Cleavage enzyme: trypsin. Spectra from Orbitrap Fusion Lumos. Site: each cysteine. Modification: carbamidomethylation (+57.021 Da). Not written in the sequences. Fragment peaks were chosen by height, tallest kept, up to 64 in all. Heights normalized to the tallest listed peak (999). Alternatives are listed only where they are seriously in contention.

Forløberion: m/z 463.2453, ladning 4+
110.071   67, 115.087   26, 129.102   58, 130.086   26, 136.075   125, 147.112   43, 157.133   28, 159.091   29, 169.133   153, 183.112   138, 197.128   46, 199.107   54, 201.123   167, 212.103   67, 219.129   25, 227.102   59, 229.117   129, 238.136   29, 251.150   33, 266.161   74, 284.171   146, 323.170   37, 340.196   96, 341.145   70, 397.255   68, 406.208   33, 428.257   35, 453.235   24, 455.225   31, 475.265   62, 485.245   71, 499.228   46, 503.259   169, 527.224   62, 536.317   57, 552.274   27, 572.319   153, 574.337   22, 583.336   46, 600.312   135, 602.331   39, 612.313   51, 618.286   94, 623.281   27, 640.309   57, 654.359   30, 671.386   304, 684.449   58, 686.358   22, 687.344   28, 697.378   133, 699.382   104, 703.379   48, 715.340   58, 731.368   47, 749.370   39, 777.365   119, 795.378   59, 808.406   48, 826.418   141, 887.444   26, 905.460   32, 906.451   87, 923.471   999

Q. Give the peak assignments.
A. {"110.071": "imm. H", "129.102": "y1-H2O", "130.086": "y1-NH3", "136.075": "imm. Y", "147.112": "y1", "159.091": "imm. W", "169.133": "PV-CO internal", "197.128": "PV internal", "199.107": "PE-CO internal", "201.123": "a2", "212.103": "PN internal", "227.102": "PE internal", "229.117": "b2", "251.150": "LH internal", "266.161": "y2-H2O", "284.171": "y2", "340.196": "PNK internal", "341.145": "PEN internal", "397.255": "y3", "406.208": "NKY internal", "453.235": "y7-H2O^2", "455.225": "DPNK internal", "503.259": "y8-NH3^2", "527.224": "PENW internal", "583.336": "y4", "600.312": "PNKYP internal", "640.309": "PENWL internal", "697.378": "y5", "699.382": "PNKYPV internal", "703.379": "a6", "731.368": "b6", "777.365": "PENWLH internal", "808.406": "y6-H2O", "826.418": "y6", "905.460": "y7-H2O", "906.451": "y7-NH3", "923.471": "y7"}

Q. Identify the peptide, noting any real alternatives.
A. LDPNKYPVPENWLHK [99%]

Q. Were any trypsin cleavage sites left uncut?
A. The missed-cleavage count is 1, with no cut after K5.